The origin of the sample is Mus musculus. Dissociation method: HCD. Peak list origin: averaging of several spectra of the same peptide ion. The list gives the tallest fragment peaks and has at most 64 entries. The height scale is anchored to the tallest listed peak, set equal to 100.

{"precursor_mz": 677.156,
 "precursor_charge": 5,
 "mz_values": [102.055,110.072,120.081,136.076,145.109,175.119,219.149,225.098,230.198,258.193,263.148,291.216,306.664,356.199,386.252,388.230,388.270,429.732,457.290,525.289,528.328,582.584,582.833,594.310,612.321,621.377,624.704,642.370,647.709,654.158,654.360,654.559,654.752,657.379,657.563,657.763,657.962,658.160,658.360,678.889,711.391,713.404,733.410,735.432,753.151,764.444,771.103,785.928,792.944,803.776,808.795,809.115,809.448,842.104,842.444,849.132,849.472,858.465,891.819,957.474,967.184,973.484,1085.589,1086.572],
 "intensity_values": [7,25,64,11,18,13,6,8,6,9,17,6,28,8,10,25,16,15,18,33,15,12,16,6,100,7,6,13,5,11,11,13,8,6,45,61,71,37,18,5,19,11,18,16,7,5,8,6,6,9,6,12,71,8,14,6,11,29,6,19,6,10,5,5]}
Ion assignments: E immonium 102.055; H immonium 110.072; F immonium 120.081; tag ion 145.109; y1 175.119; SH internal 225.098; a1 230.198; b1 258.193; y4++ 263.148; y5++ 306.664; y6++ 356.199; b2 386.252; y3 388.230; y7++ 429.732; b3 457.290; y4 525.289; b4 528.328; y5-H2O 594.310; y5 612.321; b5 642.370; precursor-H3PO4^5 657.563; precursor-H3PO4^5 iso1 657.763; precursor-H3PO4^5 iso2 657.962; precursor-H3PO4^5 iso3 658.160; y6 711.391; b6 713.404; b19+++ 842.104; b7 842.444; y7 858.465; b8 957.474; y8 973.484; y9 1086.572
Match: [iTRAQ4plex]-LQAANAEDIK[iTRAQ4plex]S[Phospho]GK[iTRAQ4plex]LSQELDFVSHNVR
Match confidence: low
Other candidates: [iTRAQ4plex]-LQAANAEDIK[iTRAQ4plex]SGK[iTRAQ4plex]LS[Phospho]QELDFVSHNVR, low
Protein's organism: Mus musculus